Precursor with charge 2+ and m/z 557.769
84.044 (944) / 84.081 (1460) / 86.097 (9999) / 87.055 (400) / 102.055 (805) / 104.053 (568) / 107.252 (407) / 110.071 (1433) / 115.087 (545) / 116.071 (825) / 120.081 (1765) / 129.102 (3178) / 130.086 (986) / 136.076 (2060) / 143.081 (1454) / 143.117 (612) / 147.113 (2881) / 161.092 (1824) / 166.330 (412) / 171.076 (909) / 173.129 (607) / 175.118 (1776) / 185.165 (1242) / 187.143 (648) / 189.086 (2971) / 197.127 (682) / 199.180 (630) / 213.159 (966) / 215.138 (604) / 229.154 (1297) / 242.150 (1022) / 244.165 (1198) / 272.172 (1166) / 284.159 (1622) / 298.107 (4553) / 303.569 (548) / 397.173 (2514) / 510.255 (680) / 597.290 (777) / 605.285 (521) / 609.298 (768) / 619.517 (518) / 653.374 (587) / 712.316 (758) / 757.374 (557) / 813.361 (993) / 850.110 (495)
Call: STLTDSLVC(triox)K [90%]
Chemical formula: C44H79N11O20S; Theoretical neutral mass: 1113.5224 Da; Explained intensity: 63%; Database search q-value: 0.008; Protein's organism: Bos taurus; Observed mass: 1113.523 Da; Order not fixed by the main ion series: S1-T2
Annotation:
- y1, 147.113
- y2, 298.107
- y3, 397.173
- y4, 510.255
- y5, 597.290
- y6, 712.316
- y7, 813.361
- b2, 189.086
- y1-H2O, 129.102
- y1-NH3, 130.086
- b2-H2O, 171.076
- b3-H2O, 284.159
- a2, 161.092
- internal LV-CO, 185.165
- internal TL-CO, 187.143
- internal TL-H2O, 197.127
- internal LV, 213.159
- internal TL, 215.138
- K-NH3 immonium, 84.081
- L/I immonium, 86.097

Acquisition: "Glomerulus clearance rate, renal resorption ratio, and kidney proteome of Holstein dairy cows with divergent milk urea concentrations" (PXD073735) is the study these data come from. Taxonomy: Bos taurus. Conditions of this sample: strain: German Holstein; material: kidney cortex and medulla; medium: total mixed ration, 15% crude protein. Proteolysis was carried out with trypsin. Data were collected on Q Exactive HF.